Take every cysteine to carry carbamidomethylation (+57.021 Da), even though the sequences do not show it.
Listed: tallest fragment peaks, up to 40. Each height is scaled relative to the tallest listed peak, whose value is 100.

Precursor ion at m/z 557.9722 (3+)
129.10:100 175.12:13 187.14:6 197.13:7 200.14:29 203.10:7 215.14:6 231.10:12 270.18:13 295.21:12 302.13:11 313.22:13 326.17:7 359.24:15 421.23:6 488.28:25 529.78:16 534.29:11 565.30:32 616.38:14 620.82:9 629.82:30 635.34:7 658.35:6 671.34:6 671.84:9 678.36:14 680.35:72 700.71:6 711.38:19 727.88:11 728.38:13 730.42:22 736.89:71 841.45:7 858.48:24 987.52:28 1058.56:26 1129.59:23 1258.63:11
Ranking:
- AKLTEAAEQNKEAIR (confidence 0.99)
Modified residues: none; Theoretical neutral mass: 1670.8951 Da; Mass error: -0.2 ppm; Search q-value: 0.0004; Organism: Homo sapiens; Precursor neutral mass: 1670.895 Da; Peptide ends: one end was not made by the enzyme
Interpreted peaks: 680.35: y12(2+), 736.89: y13(2+), 565.30: y10(2+), 629.82: y11(2+), 200.14: b2, 987.52: y8, 1058.56: y9, 488.28: y4, 858.48: y7, 1129.59: y10, 730.42: y6, 529.78: y9(2+), 359.24: y3, 616.38: y5, 313.22: b3, 728.38: y13-17(2+), 175.12: y1, 231.10: internal TE, 295.21: b3-18, 534.29: y14(3+), 1258.63: y11, 727.88: y13-18(2+), 302.13: internal TEA, 671.84: y12-17(2+), 620.82: y11-18(2+), 841.45: y7-17, 203.10: internal TE-28, 197.13: internal LT-18, 421.23: y7-17(2+), 671.34: y12-18(2+), 215.14: internal LT, 187.14: internal LT-28

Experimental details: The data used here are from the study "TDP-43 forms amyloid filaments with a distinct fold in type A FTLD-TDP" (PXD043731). Sampled organism(s): Homo sapiens. enzyme=chymotrypsin. Instrument: Orbitrap Eclipse (fragmentation by HCD).